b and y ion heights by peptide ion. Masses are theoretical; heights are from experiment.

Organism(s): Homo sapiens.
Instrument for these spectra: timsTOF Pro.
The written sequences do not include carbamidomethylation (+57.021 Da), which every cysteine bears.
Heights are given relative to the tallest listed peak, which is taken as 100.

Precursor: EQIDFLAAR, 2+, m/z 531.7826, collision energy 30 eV
	805.457 100% y7
	692.373 88% y6
	577.346 76% y5
	430.277 69% y4
	317.193 37% y3

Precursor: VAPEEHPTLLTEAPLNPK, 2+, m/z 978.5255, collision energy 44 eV
	663.310 100% b6
	568.345 49% y5
	358.208 49% y3
	1293.741 41% y12
	869.473 40% y8
	639.382 39% y6
	1087.578 30% b10
	861.410 22% b8
	526.251 19% b5
	768.425 18% y7
	1095.641 18% y10
	1317.668 17% b12
	1196.688 16% y11
	974.494 15% b9
	1388.706 14% b13
	760.362 14% b7
	471.293 12% y4
	244.166 10% y2
	397.208 9% b4
	982.557 9% y9
	1688.885 9% y15
	1188.626 8% b11
	1430.800 8% y13
	1559.843 6% y14
	1598.842 4% b15

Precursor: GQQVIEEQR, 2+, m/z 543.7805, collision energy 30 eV
	674.347 100% y5
	561.263 98% y4
	432.220 41% y3
	303.178 37% y2
	901.474 36% y7
	773.415 21% y6
	314.146 20% b3

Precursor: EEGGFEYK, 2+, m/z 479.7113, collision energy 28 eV
	700.330 100% y6
	586.287 70% y4
	310.176 56% y2
	643.309 52% y5
	829.373 49% y7
	439.219 46% y3
	259.092 20% b2

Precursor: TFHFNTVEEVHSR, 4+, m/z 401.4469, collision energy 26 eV
	498.278 100% y4
	627.321 96% y5
	378.685 79% y6^2+
	756.363 70% y6
	647.294 54% b5
	399.210 47% y3
	855.432 39% y7
	609.299 32% y10^2+
	262.151 30% y2
	956.480 29% y8
	428.220 27% y7^2+
	386.182 24% b3
	533.251 23% b4

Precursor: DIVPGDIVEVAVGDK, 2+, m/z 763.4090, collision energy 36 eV
	1198.631 100% y12
	319.161 77% y3
	489.267 72% y5
	1101.579 70% y11
	229.118 67% b2
	816.446 65% y8
	588.335 58% y6
	328.187 50% b3
	717.378 49% y7
	710.372 47% b7
	1037.551 41% b10
	418.230 39% y4
	482.261 34% b5
	1044.557 31% y10
	1297.700 24% y13
	929.530 17% y9

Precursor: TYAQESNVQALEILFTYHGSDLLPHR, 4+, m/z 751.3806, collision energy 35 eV
	1083.529 100% b19^2+
	894.479 81% y8
	516.273 68% y9^2+
	956.010 62% y16^2+
	1055.558 57% y18^2+
	893.400 43% b8
	1031.538 40% y9
	750.426 38% y6
	1092.496 30% b10
	721.862 21% y12^2+

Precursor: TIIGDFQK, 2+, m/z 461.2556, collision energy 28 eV
	707.372 100% y6
	594.288 60% y5
	820.456 28% y7
	422.240 25% y3
	275.171 20% y2
	537.267 17% y4

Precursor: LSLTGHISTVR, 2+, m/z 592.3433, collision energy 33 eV
	870.479 100% y8
	609.336 90% b6
	462.267 84% y4
	575.351 83% y5
	712.410 75% y6
	1070.595 74% y10
	415.255 70% b4
	722.420 64% b7
	472.277 57% b5
	809.452 46% b8
	983.563 45% y9
	769.432 40% y7

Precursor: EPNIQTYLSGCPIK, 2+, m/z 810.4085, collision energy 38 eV
	574.302 100% y5
	774.418 90% y7
	341.146 89% b3
	661.334 86% y6
	582.288 85% b5
	959.483 83% b8
	1038.529 70% y9
	937.481 66% y8
	1166.587 32% y10

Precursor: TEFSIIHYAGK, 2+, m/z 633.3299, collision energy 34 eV
	688.378 100% y6
	801.462 86% y7
	575.294 56% y5
	231.098 51% b2
	1035.562 50% y9
	378.166 49% b3
	888.494 42% y8
	438.235 40% y4
	828.425 37% b7
	578.282 28% b5
	691.366 25% b6
	1164.605 15% y10

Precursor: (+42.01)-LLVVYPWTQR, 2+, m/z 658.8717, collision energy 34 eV
	687.357 100% y5
	368.254 97% b3
	949.489 89% y7
	850.421 73% y6
	1048.557 73% y8
	303.178 53% y2
	269.186 44% b2
	590.305 39% y4
	1161.641 39% y9
	404.225 38% y3
	467.323 28% b4
	630.386 26% b5